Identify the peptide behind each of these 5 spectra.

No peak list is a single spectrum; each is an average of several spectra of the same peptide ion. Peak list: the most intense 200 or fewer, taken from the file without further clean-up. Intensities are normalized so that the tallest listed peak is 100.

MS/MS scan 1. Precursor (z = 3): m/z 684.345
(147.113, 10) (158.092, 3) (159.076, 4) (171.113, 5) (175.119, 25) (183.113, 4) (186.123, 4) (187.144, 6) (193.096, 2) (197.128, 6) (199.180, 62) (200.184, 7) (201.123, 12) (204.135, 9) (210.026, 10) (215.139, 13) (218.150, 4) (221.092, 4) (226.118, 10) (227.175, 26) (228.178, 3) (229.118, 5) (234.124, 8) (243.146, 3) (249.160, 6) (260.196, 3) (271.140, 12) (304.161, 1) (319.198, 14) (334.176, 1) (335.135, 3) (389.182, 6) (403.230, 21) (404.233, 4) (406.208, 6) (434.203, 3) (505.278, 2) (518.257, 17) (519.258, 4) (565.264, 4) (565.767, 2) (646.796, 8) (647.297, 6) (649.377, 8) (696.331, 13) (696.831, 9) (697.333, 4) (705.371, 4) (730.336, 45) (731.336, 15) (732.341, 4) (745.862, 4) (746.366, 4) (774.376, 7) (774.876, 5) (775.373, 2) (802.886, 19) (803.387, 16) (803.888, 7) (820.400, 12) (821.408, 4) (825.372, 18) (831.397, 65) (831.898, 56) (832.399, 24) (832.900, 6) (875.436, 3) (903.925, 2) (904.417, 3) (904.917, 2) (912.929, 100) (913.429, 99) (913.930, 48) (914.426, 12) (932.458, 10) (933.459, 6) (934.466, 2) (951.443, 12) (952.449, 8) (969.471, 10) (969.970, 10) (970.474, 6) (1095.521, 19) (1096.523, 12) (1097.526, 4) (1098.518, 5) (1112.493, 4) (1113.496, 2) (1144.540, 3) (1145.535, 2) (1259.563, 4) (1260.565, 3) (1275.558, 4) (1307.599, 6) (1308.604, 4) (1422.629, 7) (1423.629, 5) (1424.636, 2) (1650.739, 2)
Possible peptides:
- LLYGGGVVYGARDPDDVER (0.99)
Modified residues: none
Monoisotopic mass: 2050.0120 Da
Organism: Escherichia coli
Residues the ladder does not order: G10-D13, P14-D15
Peak labels:
mz,ion
175.119,y1
304.161,y2
403.230,y3
518.257,y4
730.336,y6
565.264,y10^2+
646.796,y11^2+
696.331,y12^2+
745.862,y13^2+
774.376,y14^2+
802.886,y15^2+
831.397,y16^2+
912.929,y17^2+
969.471,y18^2+
227.175,b2
158.092,y1-NH3
1112.493,y10-NH3
1275.558,y11-NH3
903.925,y17-H2O^2+
904.417,y17-NH3^2+
199.180,a2
193.096,internal YG-CO
201.123,internal VE-CO
221.092,internal YG
229.118,internal VE
271.140,internal GGGV
334.176,internal LYG
335.135,internal YGGG
200.184,a2 M+1
228.178,b2 M+1
404.233,y3 M+1
519.258,y4 M+1
565.767,y10^2+ M+1
647.297,y11^2+ M+1
696.831,y12^2+ M+1
697.333,y12^2+ M+2
731.336,y6 M+1
732.341,y6 M+2
746.366,y13^2+ M+1
774.876,y14^2+ M+1
775.373,y14^2+ M+2
803.387,y15^2+ M+1
803.888,y15^2+ M+2
831.898,y16^2+ M+1
832.399,y16^2+ M+2
832.900,y16^2+ M+3
904.917,y17-NH3^2+ M+1
913.429,y17^2+ M+1
913.930,y17^2+ M+2
914.426,y17^2+ M+3
969.970,y18^2+ M+1
970.474,y18^2+ M+2
1113.496,y10-NH3 M+1

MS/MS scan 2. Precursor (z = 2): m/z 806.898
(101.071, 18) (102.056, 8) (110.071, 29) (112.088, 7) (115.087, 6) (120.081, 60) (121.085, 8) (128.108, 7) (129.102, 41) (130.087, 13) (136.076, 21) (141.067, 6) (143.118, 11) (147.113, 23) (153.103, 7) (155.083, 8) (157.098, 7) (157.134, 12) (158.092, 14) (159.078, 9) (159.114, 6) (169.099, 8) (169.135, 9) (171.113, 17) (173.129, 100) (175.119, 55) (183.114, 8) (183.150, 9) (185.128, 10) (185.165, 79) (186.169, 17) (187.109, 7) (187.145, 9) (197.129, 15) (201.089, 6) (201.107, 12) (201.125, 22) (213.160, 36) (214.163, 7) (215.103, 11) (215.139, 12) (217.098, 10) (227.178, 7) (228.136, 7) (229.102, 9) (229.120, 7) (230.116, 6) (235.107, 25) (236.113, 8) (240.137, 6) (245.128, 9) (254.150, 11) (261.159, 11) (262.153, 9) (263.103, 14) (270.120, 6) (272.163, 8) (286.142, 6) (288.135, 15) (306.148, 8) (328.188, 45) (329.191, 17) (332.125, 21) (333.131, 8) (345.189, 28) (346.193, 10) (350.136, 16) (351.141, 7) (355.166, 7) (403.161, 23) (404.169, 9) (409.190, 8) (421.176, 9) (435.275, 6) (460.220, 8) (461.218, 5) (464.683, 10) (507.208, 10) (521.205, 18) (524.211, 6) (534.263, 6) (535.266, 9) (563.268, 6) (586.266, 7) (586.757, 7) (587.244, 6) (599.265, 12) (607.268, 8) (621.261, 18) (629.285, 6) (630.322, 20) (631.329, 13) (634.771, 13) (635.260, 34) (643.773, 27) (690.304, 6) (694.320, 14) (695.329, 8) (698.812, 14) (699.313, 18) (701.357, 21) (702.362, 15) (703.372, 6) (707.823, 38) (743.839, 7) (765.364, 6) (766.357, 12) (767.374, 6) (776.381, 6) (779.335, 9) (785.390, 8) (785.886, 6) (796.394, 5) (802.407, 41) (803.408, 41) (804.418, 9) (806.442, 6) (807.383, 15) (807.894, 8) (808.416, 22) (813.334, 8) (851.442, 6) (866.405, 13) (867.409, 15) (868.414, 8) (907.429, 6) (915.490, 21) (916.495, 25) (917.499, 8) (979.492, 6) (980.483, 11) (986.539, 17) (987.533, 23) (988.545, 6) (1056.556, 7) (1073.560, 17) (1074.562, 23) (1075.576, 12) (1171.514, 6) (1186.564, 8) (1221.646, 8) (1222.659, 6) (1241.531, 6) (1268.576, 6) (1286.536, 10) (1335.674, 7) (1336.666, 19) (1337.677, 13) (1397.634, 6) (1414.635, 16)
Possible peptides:
- LVDF[Deamidated]SALTAGLDM[Oxidation]SR (0.99)
Modified residues: deamidation on F4 and oxidation on M13
Monoisotopic mass: 1611.7814 Da
Organism: Escherichia coli
Residues the ladder does not order: L1-V2, F4-S5, G10-L11
Peak labels:
mz,ion
175.119,y1
262.153,y2
409.190,y3
524.211,y4
694.320,y6
765.364,y7
866.405,y8
979.492,y9
213.160,b2
328.188,b3
563.268,b5
158.092,y1-NH3
245.128,y2-NH3
345.189,y3-CH4SO
460.220,y4-CH4SO
630.322,y6-CH4SO
701.357,y7-CH4SO
802.407,y8-CH4SO
915.490,y9-CH4SO
986.539,y10-CH4SO
1073.560,y11-CH4SO
1268.576,y12-NH3
185.165,a2
230.116,internal TAG
254.150,internal SAL-H2O
272.163,internal SAL
286.142,internal GLD
112.088,immonium R-NH3
120.081,immonium F
121.085,immonium F M+1
186.169,a2 M+1
214.163,b2 M+1
329.191,b3 M+1
346.193,y3-CH4SO M+1
631.329,y6-CH4SO M+1
695.329,y6 M+1
702.362,y7-CH4SO M+1
703.372,y7-CH4SO M+2
803.408,y8-CH4SO M+1
804.418,y8-CH4SO M+2

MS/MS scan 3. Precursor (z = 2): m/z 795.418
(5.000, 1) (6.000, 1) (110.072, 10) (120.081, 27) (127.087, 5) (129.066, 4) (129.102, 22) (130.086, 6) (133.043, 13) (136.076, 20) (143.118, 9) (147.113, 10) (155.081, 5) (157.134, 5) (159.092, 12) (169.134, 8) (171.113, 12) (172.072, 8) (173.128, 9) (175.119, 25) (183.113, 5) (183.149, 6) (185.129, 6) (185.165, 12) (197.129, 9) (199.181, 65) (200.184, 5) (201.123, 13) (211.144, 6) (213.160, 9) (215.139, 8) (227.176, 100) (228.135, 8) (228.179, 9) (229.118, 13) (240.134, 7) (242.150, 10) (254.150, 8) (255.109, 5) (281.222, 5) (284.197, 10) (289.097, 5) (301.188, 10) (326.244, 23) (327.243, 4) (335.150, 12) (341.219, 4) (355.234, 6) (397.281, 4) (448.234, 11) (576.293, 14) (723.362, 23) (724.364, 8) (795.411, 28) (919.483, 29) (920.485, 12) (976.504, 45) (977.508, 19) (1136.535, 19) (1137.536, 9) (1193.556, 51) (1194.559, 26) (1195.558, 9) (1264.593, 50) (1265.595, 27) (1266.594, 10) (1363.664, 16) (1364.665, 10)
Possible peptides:
- LLVAGC[Carbamidomethyl]GPVFQLC[Carbamidomethyl]R (0.99)
Modified residues: carbamidomethylation on C6 and carbamidomethylation on C13
Monoisotopic mass: 1588.8218 Da
Organism: Escherichia coli
Residues the ladder does not order: P8-V9
Peak labels:
mz,ion
175.119,y1
335.150,y2
448.234,y3
576.293,y4
723.362,y5
919.483,y7
976.504,y8
1136.535,y9
1193.556,y10
1264.593,y11
1363.664,y12
227.176,b2
326.244,b3
397.281,b4
199.181,a2
795.411,parent^2+
127.087,internal GP-CO
129.066,internal AG
143.118,internal VA-CO
155.081,internal GP
169.134,internal PV-CO
171.113,internal VA
185.165,internal LV-CO
197.129,internal PV
213.160,internal LV
228.135,internal VAG
242.150,internal QL
254.150,internal GPV
284.197,internal LVA
289.097,internal AGC[Carbamidomethyl]
341.219,internal LVAG
120.081,immonium F
133.043,immonium C(cam)
200.184,a2 M+1
228.179,b2 M+1
327.243,b3 M+1
724.364,y5 M+1
920.485,y7 M+1
977.508,y8 M+1
1137.536,y9 M+1
1194.559,y10 M+1
1195.558,y10 M+2
1265.595,y11 M+1
1266.594,y11 M+2
1364.665,y12 M+1

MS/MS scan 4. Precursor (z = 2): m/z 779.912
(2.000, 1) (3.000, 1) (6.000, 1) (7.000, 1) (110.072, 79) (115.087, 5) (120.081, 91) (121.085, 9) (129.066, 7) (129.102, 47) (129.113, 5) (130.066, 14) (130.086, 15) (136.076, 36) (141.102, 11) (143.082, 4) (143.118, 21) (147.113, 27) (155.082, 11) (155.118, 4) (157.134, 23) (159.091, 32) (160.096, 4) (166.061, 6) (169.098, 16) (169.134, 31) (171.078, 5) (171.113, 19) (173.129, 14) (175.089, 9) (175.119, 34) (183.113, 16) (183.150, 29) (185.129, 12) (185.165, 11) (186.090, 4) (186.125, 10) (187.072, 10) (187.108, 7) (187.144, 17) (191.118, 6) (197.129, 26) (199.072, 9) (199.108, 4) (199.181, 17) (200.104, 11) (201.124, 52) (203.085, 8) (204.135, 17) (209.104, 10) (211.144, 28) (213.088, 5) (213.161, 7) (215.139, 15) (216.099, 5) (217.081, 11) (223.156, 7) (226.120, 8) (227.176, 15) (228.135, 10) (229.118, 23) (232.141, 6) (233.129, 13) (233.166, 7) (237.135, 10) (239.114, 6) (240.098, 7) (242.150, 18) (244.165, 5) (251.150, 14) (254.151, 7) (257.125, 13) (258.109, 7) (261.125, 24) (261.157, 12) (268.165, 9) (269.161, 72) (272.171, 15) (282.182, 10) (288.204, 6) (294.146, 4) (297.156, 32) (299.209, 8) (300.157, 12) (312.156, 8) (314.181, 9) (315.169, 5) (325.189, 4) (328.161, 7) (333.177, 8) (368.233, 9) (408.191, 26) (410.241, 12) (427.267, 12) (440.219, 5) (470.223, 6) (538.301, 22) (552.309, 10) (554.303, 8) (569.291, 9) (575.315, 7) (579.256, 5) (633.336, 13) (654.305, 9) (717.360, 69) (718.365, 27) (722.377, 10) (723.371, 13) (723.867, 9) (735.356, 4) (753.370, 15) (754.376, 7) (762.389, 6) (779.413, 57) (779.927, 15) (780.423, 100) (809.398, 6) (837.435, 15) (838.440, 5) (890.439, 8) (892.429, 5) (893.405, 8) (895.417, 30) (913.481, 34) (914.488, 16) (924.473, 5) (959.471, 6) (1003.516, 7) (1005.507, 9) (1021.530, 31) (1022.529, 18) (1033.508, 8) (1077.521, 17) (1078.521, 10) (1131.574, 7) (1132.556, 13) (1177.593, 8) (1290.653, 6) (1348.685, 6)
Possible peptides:
- LPAQQPSPWWVHL (0.99)
Modified residues: none
Monoisotopic mass: 1557.8092 Da
Organism: Escherichia coli
Residues the ladder does not order: P8-W9, H12-L13
Peak labels:
mz,ion
269.161,y2
368.233,y3
554.303,y4
837.435,y6
924.473,y7
1021.530,y8
1348.685,y11
723.371,y12^2+
211.144,b2
282.182,b3
410.241,b4
538.301,b5
722.377,b7
1005.507,b9
1290.653,b11
251.150,y2-H2O
1003.516,y8-H2O
1131.574,y9-H2O
1132.556,y9-NH3
183.150,a2
297.156,internal PAQ
328.161,internal AQQ
470.223,internal PWW
569.291,internal PWWV
654.305,internal PSPWW
753.370,internal PSPWWV
110.072,immonium H
159.091,immonium W
160.096,immonium W M+1
723.867,y12^2+ M+1
754.376,internal PSPWWV M+1
838.440,y6 M+1
1022.529,y8 M+1

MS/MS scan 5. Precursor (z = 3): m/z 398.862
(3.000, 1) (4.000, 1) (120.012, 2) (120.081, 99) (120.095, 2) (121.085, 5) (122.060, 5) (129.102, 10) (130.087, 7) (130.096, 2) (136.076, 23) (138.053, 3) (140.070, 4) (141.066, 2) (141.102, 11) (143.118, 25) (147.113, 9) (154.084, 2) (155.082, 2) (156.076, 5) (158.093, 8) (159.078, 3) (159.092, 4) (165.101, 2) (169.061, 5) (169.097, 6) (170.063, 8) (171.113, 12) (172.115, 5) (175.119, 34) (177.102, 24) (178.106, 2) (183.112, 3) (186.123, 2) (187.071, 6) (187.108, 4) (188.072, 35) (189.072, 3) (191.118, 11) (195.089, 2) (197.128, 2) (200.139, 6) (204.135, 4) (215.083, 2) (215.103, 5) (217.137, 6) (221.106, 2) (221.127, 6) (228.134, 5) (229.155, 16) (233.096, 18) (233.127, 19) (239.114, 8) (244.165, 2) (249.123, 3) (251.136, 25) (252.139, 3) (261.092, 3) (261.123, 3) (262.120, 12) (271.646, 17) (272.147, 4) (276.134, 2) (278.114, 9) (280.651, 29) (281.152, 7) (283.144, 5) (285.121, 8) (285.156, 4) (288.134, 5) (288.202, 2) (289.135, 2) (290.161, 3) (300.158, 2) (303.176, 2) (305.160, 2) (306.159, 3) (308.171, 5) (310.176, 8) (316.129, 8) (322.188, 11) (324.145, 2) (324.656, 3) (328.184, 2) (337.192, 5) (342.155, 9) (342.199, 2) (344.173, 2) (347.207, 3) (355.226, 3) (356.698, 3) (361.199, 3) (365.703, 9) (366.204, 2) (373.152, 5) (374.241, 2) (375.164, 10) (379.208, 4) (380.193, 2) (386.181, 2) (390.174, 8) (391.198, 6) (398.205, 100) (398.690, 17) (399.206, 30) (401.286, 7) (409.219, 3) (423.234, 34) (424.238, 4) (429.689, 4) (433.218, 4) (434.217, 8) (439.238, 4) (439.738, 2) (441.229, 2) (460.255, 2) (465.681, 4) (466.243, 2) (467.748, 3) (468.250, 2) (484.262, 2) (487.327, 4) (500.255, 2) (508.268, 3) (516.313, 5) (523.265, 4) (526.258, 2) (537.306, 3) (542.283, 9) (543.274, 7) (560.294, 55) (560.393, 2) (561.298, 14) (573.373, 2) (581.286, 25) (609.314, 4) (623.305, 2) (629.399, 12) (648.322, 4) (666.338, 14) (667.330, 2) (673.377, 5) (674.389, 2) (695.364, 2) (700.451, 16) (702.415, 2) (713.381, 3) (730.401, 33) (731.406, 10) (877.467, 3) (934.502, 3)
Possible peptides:
- MEGFGIHTFR (0.99)
Modified residues: none
Monoisotopic mass: 1193.5652 Da
Organism: Escherichia coli
Residues the ladder does not order: M1-E2
Peak labels:
mz,ion
175.119,y1
322.188,y2
423.234,y3
560.294,y4
280.651,y4^2+
673.377,y5
337.192,y5^2+
730.401,y6
365.703,y6^2+
877.467,y7
439.238,y7^2+
467.748,y8^2+
261.092,b2
158.093,y1-NH3
305.160,y2-NH3
542.283,y4-H2O
271.646,y4-H2O^2+
328.184,y5-H2O^2+
356.698,y6-H2O^2+
523.265,y9-H2O^2+
233.096,a2
143.118,internal GI-CO
159.078,internal EG-CO
169.061,internal EG-H2O
171.113,internal GI
187.071,internal EG
221.106,internal HT-H2O
221.127,internal TF-CO
239.114,internal HT
249.123,internal TF
262.120,internal GFG
308.171,internal GIH
386.181,internal HTF
409.219,internal GIHT
120.081,immonium F
121.085,immonium F M+1
272.147,y4-H2O^2+ M+1
281.152,y4^2+ M+1
366.204,y6^2+ M+1
424.238,y3 M+1
439.738,y7^2+ M+1
468.250,y8^2+ M+1
561.298,y4 M+1
674.389,y5 M+1
731.406,y6 M+1

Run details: The sample was taken from Escherichia coli. The technique used to fragment the peptides was HCD.